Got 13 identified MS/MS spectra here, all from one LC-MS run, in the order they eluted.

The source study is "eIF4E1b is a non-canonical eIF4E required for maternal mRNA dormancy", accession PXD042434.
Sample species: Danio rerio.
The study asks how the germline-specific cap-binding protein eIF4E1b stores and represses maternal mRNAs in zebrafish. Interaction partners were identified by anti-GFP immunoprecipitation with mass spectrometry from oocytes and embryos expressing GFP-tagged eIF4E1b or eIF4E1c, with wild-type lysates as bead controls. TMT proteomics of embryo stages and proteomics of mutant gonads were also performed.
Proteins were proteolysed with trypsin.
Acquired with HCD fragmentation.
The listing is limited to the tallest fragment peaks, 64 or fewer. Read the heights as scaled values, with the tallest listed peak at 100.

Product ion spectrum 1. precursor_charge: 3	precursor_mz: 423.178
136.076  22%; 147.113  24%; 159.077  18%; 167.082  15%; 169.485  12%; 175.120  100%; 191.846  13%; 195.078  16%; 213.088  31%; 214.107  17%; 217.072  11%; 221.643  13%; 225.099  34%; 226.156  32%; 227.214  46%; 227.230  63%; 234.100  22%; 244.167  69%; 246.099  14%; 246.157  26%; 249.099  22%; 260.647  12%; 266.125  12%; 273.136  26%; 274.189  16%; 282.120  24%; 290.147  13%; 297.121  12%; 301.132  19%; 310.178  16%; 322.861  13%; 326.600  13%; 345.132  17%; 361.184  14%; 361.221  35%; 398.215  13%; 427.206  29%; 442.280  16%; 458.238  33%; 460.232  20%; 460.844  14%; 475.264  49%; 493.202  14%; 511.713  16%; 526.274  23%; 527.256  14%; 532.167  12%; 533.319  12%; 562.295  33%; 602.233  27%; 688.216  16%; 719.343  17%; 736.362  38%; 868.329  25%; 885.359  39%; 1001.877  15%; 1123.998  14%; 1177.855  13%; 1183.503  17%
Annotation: 175.120 is y1 +R; 274.189 is y2 +V; 361.221 is y3 +S; 475.264 is y4 +N; 562.295 is y5 +S; 736.362 is y7 +SS; 885.359 is y8 +C[+45.9877]; 511.713 is y9^2 +H; 159.077 is b2 +TG; 532.167 is b5 +SHC[+45.9877]; 458.238 is y4-NH3; 273.136 is y5-NH3^2; 868.329 is y8-NH3; 688.216 is b7-H2O; 282.120 is internal-GSH
Best hit: TGSHC[+45.9877]SSSNSVR 0.90

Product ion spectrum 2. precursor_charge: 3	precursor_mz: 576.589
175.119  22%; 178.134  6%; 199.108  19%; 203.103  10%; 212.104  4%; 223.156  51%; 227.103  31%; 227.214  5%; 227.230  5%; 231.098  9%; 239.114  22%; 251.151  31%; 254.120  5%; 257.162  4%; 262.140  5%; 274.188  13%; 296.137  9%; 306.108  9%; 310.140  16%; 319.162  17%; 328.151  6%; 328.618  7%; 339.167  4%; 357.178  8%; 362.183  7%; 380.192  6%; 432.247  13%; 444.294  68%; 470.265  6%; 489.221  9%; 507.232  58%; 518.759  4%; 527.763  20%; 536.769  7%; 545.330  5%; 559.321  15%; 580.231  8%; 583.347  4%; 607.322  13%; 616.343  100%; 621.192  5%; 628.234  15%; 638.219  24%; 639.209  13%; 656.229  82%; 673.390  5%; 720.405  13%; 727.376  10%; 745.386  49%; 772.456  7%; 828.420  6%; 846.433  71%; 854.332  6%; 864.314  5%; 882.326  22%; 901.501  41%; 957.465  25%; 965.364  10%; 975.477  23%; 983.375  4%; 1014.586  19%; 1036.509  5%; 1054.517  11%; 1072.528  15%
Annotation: 175.119 is y1 +R; 274.188 is y2 +V; 444.294 is y4 +GL; 559.321 is y5 +D; 616.343 is y6 +G; 745.386 is y7 +E; 846.433 is y8 +T; 975.477 is y9 +E; 1072.528 is y10 +P; 536.769 is y10^2; 239.114 is b2 +HT; 296.137 is b3 +G; 507.232 is b5 +PN; 254.120 is b5^2; 656.229 is b6 +C[+45.9877]; 328.618 is b6^2; 882.326 is b8 +PE; 983.375 is b9 +T; 257.162 is y2-NH3; 727.376 is y7-H2O; 828.420 is y8-H2O; 957.465 is y9-H2O; 1054.517 is y10-H2O; 527.763 is y10-H2O^2; 489.221 is b5-H2O; 638.219 is b6-H2O; 639.209 is b6-NH3; 864.314 is b8-H2O; 965.364 is b9-H2O; 628.234 is a6; 854.332 is a8; 199.108 is internal-PE-CO; 203.103 is internal-ET-CO; 212.104 is internal-PN; 227.103 is internal-PE; 231.098 is internal-ET; 310.140 is internal-PET-H2O; 328.151 is internal-PET
Best hit: HTGPNC[+45.9877]PETEGDGLVR 0.90
Looks chimeric with: HIEVQILGDK [z=2] - 251.151 is b2; 262.140 is y2; 319.162 is y3; 380.192 is b3; 432.247 is y4; 545.330 is y5; 607.322 is b5; 673.390 is y6; 720.405 is b6; 772.456 is y7; 901.501 is y8; 1014.586 is y9

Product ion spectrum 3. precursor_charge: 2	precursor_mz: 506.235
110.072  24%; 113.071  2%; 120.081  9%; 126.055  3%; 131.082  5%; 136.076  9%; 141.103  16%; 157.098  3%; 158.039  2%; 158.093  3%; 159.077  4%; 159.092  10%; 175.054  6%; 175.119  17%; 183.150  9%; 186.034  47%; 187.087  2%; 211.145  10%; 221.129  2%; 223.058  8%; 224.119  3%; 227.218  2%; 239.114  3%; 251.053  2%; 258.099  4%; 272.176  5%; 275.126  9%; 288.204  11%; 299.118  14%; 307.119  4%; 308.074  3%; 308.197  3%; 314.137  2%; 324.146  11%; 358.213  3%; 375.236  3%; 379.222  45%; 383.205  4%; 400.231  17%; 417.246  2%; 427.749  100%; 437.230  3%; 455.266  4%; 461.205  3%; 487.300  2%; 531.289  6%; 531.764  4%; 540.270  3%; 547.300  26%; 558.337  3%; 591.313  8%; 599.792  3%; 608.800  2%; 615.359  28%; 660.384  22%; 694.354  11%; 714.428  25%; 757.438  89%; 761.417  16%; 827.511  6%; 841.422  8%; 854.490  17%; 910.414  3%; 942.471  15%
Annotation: 175.119 is y1 +R; 375.236 is y3 +TV; 591.313 is y5 +TD; 761.417 is y7 +GL; 910.414 is y8 +C[+45.9877]; 251.053 is b2 +TC[+45.9877]; 308.074 is b3 +G; 158.093 is y1-NH3; 358.213 is y3-NH3; 223.058 is a2
Best hit: TC[+45.9877]GLTDTVR 0.90
Looks chimeric with: ASPPLFPQR [z=2] - 159.077 is b2; 400.231 is y3; 547.300 is y4; 660.384 is y5; 757.438 is y6; 854.490 is y7

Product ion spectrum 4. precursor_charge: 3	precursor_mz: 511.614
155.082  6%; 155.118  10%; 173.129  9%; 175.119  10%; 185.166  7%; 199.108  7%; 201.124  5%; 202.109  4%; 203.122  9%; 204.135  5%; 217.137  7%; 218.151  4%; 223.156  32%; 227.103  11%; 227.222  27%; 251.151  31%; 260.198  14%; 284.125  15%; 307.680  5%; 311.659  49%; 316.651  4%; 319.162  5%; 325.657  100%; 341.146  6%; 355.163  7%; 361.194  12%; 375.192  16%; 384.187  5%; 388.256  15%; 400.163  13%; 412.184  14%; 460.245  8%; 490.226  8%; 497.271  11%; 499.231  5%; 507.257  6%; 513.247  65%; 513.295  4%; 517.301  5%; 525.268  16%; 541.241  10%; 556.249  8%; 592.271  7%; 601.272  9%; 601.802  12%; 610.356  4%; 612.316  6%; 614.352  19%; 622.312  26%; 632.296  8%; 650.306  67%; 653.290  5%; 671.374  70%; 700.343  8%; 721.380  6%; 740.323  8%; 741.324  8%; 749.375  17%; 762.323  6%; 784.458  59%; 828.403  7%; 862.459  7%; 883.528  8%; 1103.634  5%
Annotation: 260.198 is y2 +LK; 388.256 is y4 +GA; 517.301 is y5 +E; 614.352 is y6 +P; 307.680 is y6^2; 671.374 is y7 +G; 784.458 is y8 +I; 883.528 is y9 +V; 251.151 is b2 +HI; 513.247 is b4 +FD; 650.306 is b5 +H; 325.657 is b5^2; 749.375 is b6 +V; 375.192 is b6^2; 862.459 is b7 +I; 460.245 is b8^2 +G; 601.802 is b11^2 +PEG; 632.296 is b5-H2O; 316.651 is b5-H2O^2; 223.156 is a2; 622.312 is a5; 721.380 is a6; 155.082 is internal-GP; 199.108 is internal-PE-CO; 227.103 is internal-PE; 284.125 is internal-GPE; 341.146 is internal-GPEG; 355.163 is internal-PEGA; 400.163 is internal-FDH; 499.231 is internal-FDHV
Best hit: HIFDHVIGPEGALK 0.99

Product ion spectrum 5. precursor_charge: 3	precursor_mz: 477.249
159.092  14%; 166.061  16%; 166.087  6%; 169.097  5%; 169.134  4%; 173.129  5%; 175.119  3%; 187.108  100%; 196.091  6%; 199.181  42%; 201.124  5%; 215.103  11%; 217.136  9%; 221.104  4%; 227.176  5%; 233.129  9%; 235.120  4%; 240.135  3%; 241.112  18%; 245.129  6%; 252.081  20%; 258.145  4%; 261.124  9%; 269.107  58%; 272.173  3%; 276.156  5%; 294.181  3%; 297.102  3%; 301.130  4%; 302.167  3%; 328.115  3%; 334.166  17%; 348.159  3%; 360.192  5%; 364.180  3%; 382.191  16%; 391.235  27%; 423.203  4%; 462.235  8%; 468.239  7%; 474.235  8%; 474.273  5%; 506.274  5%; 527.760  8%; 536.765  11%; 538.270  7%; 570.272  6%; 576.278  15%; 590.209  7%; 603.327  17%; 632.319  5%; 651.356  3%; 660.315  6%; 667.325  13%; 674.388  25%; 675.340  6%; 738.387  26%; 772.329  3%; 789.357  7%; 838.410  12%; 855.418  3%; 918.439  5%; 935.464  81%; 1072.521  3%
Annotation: 276.156 is y2 +EK; 462.235 is y3 +W; 576.278 is y4 +N; 675.340 is y5 +V; 838.410 is y6 +Y; 935.464 is y7 +P; 468.239 is y7^2; 1072.521 is y8 +H; 536.765 is y8^2; 227.176 is b2 +LI; 258.145 is y2-H2O; 918.439 is y7-NH3; 527.760 is y8-H2O^2; 199.181 is a2; 360.192 is internal-PYV; 382.191 is internal-IMH; 474.235 is internal-PYVN; 660.315 is internal-PYVNW; 789.357 is internal-PYVNWE; 159.092 is Imm-W
Best hit: LIMHPYVNWEK 0.99

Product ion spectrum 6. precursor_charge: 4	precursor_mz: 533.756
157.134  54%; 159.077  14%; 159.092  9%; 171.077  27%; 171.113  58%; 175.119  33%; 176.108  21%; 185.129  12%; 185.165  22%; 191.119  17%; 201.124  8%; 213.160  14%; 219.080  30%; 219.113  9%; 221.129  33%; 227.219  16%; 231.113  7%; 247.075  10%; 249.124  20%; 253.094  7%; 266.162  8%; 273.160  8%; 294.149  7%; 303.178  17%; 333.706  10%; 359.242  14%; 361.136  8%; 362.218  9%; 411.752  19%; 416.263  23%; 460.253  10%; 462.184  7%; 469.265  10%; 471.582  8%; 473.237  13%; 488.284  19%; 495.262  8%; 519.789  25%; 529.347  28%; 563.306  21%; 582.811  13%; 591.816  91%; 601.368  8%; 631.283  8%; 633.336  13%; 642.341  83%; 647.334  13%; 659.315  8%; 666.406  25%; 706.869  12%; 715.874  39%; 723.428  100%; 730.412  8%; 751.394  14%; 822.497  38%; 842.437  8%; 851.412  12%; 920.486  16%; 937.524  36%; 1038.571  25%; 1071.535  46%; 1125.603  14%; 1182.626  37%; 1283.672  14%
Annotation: 175.119 is y1 +R; 359.242 is y3 +LA; 488.284 is y4 +E; 601.368 is y5 +L; 730.412 is y6 +E; 1071.535 is y9 +PED; 851.412 is y14^2; 185.129 is b2 +AL; 157.134 is a2
Best hit: ALDMSYDHKPEDELELAR 0.90
Looks chimeric with: VAFTGSTDVGHLIQR [z=3] - 171.113 is b2; 303.178 is y2; 416.263 is y3; 529.347 is y4; 666.406 is y5; 723.428 is y6; 822.497 is y7; 937.524 is y8; 1038.571 is y9; 1125.603 is y10; 1182.626 is y11; 1283.672 is y12

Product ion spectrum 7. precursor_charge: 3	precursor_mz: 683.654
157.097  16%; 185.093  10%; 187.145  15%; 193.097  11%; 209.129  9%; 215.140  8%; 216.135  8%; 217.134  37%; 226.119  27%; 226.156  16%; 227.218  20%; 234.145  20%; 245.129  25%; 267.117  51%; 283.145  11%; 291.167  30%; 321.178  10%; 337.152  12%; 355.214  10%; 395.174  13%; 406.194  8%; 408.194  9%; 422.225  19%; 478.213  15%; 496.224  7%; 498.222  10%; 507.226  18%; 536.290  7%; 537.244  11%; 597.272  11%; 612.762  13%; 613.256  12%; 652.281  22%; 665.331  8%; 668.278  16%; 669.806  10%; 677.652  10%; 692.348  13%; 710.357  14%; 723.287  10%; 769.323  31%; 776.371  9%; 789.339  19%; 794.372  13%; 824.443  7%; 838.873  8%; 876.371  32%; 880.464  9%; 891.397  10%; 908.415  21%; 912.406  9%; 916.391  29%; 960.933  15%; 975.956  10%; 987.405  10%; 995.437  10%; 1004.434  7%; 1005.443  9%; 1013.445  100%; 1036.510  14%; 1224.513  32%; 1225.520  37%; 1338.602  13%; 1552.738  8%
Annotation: 234.145 is y2 +SK; 291.167 is y3 +G; 406.194 is y4 +D; 668.278 is y6 +C[+45.9877]L; 769.323 is y7 +T; 916.391 is y8 +F; 1013.445 is y9 +P; 507.226 is y9^2; 838.873 is y14^2; 912.406 is y15^2 +F; 960.933 is y16^2 +P; 226.156 is b2 +KP; 536.290 is b4 +FY; 665.331 is b5 +E; 794.372 is b6 +E; 908.415 is b7 +N; 1036.510 is b8 +K; 216.135 is y2-H2O; 995.437 is y9-H2O; 498.222 is y9-H2O^2; 209.129 is b2-NH3; 355.214 is b3-H2O; 776.371 is b6-H2O; 891.397 is b7-NH3; 677.652 is precursor-H2O^3; 217.134 is internal-PF-CO; 245.129 is internal-PF; 408.194 is internal-PFY; 723.287 is internal-PFTC[+45.9877]LD
Best hit: KPFYEENKPFTC[+45.9877]LDGSK 0.90

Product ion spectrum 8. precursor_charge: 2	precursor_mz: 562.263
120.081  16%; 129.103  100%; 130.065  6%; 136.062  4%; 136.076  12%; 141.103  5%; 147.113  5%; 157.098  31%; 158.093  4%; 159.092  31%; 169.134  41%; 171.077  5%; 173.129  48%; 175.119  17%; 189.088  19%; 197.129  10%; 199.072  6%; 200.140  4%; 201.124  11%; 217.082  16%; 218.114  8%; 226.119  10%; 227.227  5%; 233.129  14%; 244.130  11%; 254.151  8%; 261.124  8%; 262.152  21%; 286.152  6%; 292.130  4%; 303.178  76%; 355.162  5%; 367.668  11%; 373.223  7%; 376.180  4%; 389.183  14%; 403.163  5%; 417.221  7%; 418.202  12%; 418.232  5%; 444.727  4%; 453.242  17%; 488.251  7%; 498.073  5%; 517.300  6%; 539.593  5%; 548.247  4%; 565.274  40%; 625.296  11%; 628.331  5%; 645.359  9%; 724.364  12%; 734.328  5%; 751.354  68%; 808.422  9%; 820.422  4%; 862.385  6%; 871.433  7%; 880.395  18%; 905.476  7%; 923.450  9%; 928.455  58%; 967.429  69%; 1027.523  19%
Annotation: 175.119 is y1 +R; 303.178 is y2 +Q; 418.202 is y3 +D; 565.274 is y4 +F; 751.354 is y5 +W; 376.180 is y5^2; 880.395 is y6 +E; 967.429 is y7 +S; 157.098 is b2 +GV; 244.130 is b3 +S; 158.093 is y1-NH3; 286.152 is y2-NH3; 548.247 is y4-NH3; 734.328 is y5-NH3; 367.668 is y5-NH3^2; 862.385 is y6-H2O; 226.119 is b3-H2O; 355.162 is b4-H2O; 129.103 is a2; 189.088 is internal-SE-CO; 199.072 is internal-SE-H2O; 217.082 is internal-SE; 403.163 is internal-SEW; 120.081 is Imm-F; 159.092 is Imm-W
Best hit: GVSEWFDQR 0.99

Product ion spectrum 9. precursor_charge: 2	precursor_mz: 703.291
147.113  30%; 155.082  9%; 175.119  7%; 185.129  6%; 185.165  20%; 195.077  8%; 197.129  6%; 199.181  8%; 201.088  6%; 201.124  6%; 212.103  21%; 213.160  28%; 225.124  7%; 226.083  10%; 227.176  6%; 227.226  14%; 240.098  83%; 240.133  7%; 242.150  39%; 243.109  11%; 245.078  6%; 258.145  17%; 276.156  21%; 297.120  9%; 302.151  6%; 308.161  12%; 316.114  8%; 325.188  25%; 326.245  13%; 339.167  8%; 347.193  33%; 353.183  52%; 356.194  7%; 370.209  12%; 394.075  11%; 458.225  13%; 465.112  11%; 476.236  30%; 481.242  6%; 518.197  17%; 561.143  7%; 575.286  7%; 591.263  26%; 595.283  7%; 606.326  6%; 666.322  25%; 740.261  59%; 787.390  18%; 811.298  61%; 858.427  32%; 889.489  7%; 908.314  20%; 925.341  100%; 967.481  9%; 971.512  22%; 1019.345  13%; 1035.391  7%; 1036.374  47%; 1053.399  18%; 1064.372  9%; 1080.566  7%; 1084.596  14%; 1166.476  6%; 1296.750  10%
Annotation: 147.113 is y1 +K; 276.156 is y2 +E; 347.193 is y3 +A; 476.236 is y4 +E; 591.263 is y5 +D; 740.261 is y6 +C[+45.9877]; 811.298 is y7 +A; 925.341 is y8 +N; 1053.399 is y9 +Q; 1166.476 is y10 +L; 240.098 is b2 +[-17.0265]-QQ; 353.183 is b3 +L; 481.242 is b4 +Q; 595.283 is b5 +N; 666.322 is b6 +A; 258.145 is y2-H2O; 458.225 is y4-H2O; 908.314 is y8-NH3; 1035.391 is y9-H2O; 1036.374 is y9-NH3; 518.197 is y9-H2O^2; 212.103 is a2; 325.188 is a3; 201.088 is internal-EA; 242.150 is internal-QL; 243.109 is internal-QN; 245.078 is internal-DE; 316.114 is internal-DEA; 356.194 is internal-LQN; 370.209 is internal-QLQ; 394.075 is internal-C[+45.9877]DE; 465.112 is internal-AC[+45.9877]DE
Best hit: [-17.0265]-QQLQNAC[+45.9877]DEAEK 0.90

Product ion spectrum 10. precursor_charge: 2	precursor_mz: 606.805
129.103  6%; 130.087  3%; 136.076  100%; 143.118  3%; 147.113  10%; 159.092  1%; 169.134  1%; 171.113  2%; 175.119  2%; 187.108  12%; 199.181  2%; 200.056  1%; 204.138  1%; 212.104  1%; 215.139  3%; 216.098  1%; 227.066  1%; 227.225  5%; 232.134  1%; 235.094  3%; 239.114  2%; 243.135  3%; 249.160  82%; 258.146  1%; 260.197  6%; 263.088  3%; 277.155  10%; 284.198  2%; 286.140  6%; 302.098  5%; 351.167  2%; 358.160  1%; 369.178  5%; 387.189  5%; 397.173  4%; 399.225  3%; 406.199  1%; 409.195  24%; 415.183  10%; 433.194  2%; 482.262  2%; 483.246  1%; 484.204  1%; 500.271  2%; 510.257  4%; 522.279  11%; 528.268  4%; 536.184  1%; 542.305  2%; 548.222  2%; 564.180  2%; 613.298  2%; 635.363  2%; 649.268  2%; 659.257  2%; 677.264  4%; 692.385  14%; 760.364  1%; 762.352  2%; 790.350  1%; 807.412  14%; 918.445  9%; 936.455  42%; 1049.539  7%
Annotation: 147.113 is y1 +K; 260.197 is y2 +L; 409.195 is y3 +C[+45.9877]; 522.279 is y4 +I; 635.363 is y5 +L; 692.385 is y6 +G; 807.412 is y7 +D; 936.455 is y8 +E; 1049.539 is y9 +I; 277.155 is b2 +YI; 406.199 is b3 +E; 129.103 is y1-H2O; 130.087 is y1-NH3; 918.445 is y8-H2O; 249.160 is a2; 143.118 is internal-GL-CO; 171.113 is internal-GL; 215.139 is internal-IE-CO; 235.094 is internal-IC[+45.9877]-CO; 243.135 is internal-IE; 263.088 is internal-IC[+45.9877]; 284.198 is internal-GLI; 286.140 is internal-DGL; 302.098 is internal-EDG; 358.160 is internal-IED; 399.225 is internal-DGLI; 415.183 is internal-IEDG; 433.194 is internal-GLIC[+45.9877]; 136.076 is Imm-Y
Best hit: YIEDGLIC[+45.9877]LK 0.90

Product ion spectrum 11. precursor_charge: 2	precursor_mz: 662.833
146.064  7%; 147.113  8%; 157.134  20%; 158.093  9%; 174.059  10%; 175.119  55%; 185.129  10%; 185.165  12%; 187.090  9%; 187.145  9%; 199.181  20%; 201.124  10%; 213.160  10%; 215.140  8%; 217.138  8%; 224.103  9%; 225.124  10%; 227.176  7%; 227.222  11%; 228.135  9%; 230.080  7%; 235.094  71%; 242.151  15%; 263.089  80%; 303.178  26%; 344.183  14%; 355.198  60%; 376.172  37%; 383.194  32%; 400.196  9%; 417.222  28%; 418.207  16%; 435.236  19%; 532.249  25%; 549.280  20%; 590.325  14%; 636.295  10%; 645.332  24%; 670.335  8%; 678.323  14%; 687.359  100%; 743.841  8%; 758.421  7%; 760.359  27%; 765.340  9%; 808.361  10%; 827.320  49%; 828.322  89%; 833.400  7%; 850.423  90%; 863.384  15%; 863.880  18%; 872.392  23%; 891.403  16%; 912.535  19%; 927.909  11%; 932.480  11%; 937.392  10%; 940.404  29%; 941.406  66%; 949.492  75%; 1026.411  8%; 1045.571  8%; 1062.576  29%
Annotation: 175.119 is y1 +R; 303.178 is y2 +Q; 687.359 is y5 +PWT; 344.183 is y5^2; 850.423 is y6 +Y; 949.492 is y7 +V; 1062.576 is y8 +I; 263.089 is b2 +C[+45.9877]L; 376.172 is b3 +I; 158.093 is y1-NH3; 670.335 is y5-NH3; 833.400 is y6-NH3; 235.094 is a2; 185.165 is internal-IV-CO; 199.181 is internal-LI-CO; 213.160 is internal-IV; 227.176 is internal-LI
Best hit: C[+45.9877]LIVYPWTQR 0.90

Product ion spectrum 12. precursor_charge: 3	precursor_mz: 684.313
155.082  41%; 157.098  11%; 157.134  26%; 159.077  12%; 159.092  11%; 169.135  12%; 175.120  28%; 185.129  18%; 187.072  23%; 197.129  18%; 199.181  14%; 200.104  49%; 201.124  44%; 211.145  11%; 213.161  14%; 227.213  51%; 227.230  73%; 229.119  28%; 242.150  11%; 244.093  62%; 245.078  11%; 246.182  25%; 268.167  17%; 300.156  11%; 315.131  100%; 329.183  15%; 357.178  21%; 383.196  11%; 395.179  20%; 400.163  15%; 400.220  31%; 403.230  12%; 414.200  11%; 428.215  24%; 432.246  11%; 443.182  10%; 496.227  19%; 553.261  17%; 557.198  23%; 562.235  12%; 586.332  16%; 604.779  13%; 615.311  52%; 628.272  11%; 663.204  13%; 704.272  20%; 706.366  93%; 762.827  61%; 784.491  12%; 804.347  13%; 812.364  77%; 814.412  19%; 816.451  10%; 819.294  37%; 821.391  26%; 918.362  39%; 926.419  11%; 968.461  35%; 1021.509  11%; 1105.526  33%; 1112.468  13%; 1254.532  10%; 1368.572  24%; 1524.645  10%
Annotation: 246.182 is y2 +VK; 395.179 is y3 +C[+45.9877]; 496.227 is y4 +T; 706.366 is y6 +PL; 821.391 is y7 +D; 968.461 is y8 +F; 1105.526 is y9 +H; 553.261 is y9^2; 1368.572 is y11 +NC[+45.9877]; 1524.645 is y13 +GV; 762.827 is y13^2; 812.364 is y14^2 +V; 926.419 is y16^2 +DI; 200.104 is b3 +AGA; 315.131 is b4 +D; 428.215 is b5 +I; 400.220 is a5; 244.093 is internal-GAD; 300.156 is internal-ADI; 357.178 is internal-GADI; 400.163 is internal-HFD
Best hit: AGADIVGVNC[+45.9877]HFDPLTC[+45.9877]VK 0.90

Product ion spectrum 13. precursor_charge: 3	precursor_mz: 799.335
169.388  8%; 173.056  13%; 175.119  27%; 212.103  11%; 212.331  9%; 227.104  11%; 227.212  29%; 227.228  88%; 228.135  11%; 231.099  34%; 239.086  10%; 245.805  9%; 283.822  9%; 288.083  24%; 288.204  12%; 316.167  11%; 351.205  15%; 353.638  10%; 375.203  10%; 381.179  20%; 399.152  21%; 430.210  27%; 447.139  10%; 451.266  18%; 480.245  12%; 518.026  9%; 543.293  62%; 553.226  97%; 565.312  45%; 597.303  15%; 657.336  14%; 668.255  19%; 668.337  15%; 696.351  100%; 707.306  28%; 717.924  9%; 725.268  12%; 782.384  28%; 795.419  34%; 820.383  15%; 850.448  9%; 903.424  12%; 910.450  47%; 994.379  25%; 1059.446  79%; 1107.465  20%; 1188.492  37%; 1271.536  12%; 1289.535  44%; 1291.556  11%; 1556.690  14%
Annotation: 175.119 is y1 +R; 288.204 is y2 +I; 451.266 is y3 +Y; 565.312 is y4 +N; 696.351 is y5 +M; 795.419 is y6 +V; 910.450 is y7 +D; 1059.446 is y8 +C[+45.9877]; 1188.492 is y9 +E; 1289.535 is y10 +T; 1556.690 is y13 +PGL; 173.056 is b2 +DG; 288.083 is b3 +D; 668.255 is b7; 725.268 is b8 +G; 994.379 is b11 +DPG; 1107.465 is b12 +L; 1271.536 is y10-H2O; 227.104 is internal-PE; 231.099 is internal-TE; 381.179 is internal-PGPE; 399.152 is internal-PEGD; 553.226 is internal-PGPEGD
Best hit: DGDPGPEGDPGLTEC[+45.9877]DVMNYIR 0.90